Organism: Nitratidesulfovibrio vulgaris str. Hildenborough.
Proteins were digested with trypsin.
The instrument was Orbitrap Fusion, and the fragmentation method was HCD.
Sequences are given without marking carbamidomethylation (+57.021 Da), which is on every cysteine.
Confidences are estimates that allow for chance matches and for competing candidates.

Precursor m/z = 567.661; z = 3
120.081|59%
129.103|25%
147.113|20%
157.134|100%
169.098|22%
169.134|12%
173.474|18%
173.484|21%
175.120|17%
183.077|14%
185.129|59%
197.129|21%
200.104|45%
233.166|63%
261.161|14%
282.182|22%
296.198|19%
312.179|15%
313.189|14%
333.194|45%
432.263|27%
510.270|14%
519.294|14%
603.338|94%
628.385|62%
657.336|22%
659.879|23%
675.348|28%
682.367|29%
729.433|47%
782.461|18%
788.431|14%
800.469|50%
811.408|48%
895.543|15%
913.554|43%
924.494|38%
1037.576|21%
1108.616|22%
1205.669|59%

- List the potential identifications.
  {"FIGGATAGILATPVVWK": "near certain, 99%"}

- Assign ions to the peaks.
  y1 +K (147.113), y2 +W (333.194), y3 +V (432.263), y5 +PV (628.385), y6 +T (729.433), y7 +A (800.469), y8 +L (913.554), b2 +FI (261.161), b8 (675.348), b9 +I (788.431), y1-18 (129.103), y7-18 (782.461), y8-18 (895.543), b8-18 (657.336), a2 (233.166), internal LA-28 (157.134), internal PV-28 (169.134), internal LA (185.129), internal PV (197.129), internal PVV (296.198), imm. F (120.081)

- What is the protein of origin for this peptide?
  Menaquinone reductase, molybdopterin-binding-like subunit (qrcB, Q72E84), residues 11 to 27.

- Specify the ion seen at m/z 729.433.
  mz=729.433; ion=y6; description=the last 6 residues (TPVVWK), charge 1+

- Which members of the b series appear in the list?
  b2, b8 and b9.

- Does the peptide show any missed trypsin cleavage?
  Missed cleavages: none.